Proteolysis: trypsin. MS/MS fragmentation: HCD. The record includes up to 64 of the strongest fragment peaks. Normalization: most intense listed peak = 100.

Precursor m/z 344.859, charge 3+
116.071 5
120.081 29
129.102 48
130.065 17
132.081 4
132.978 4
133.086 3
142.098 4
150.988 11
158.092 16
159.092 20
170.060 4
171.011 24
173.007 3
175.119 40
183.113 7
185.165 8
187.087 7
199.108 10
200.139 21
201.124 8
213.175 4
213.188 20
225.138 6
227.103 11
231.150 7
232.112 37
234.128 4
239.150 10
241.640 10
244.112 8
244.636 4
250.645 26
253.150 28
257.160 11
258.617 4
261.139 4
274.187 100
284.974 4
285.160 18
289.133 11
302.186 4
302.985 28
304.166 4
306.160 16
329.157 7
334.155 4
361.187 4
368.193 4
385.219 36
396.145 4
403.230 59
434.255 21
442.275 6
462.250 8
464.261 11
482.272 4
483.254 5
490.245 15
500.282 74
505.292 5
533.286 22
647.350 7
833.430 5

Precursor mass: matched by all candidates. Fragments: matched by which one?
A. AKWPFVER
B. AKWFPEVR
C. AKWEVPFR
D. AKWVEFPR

Answer B: AKWFPEVR.

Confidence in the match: 98%
Peak assignments: y_1 +R (175.119), y_2 +V (274.187), y_3 +E (403.230), y_4 +P (500.282), y_4^2+ (250.645), y_5 +F (647.350), y_6 +W (833.430), b_2 +AK (200.139), b_4 +WF (533.286), y_1-NH3 (158.092), y_2-NH3 (257.160), y_3-H2O (385.219), y_4-H2O (482.272), y_4-NH3 (483.254), y_4-H2O^2+ (241.640), b_2-NH3 (183.113), a_4 (505.292), int PE-CO (199.108), int PE (227.103), int WF-CO (306.160), int WF (334.155), int KWF (462.250), imm. F (120.081), imm. W (159.092)